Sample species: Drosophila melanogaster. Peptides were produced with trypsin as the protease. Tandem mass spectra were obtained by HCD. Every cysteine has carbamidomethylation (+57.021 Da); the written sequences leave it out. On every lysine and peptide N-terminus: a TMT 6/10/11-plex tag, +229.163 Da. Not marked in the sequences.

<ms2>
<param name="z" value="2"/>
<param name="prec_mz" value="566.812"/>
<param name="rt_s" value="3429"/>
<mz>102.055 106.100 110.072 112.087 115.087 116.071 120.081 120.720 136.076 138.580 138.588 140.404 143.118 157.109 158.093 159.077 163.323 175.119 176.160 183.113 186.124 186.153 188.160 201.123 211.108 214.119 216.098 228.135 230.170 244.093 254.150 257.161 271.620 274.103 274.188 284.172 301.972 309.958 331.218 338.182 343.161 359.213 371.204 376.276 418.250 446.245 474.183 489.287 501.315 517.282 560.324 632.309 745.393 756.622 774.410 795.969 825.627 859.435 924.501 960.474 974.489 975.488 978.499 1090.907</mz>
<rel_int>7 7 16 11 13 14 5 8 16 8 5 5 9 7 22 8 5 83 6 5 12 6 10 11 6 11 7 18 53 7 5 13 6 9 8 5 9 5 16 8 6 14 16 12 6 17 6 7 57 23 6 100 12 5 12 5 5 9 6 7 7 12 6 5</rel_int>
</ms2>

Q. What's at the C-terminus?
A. It is arginine (R).

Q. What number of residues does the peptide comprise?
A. It has 8 residues.

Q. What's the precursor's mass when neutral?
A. Multiplying (m/z − 1.00728) by 2 gives a neutral mass of 1131.609 Da.

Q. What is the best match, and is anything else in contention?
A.
- ESADINVR - confident

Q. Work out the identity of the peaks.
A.
102.055  immonium E
112.087  immonium R-NH3
157.109  y1-H2O
158.093  y1-NH3
159.077  internal SA
175.119  y1
186.124  internal NV-CO
214.119  internal NV
228.135  internal IN
230.170  tag ion
257.161  y2-NH3
274.103  internal SAD
274.188  y2
331.218  a1
343.161  internal DIN
359.213  b1
371.204  y3-NH3
418.250  a2
446.245  b2
489.287  a3
501.315  y4
517.282  b3
632.309  b4
745.393  b5
774.410  y7
859.435  b6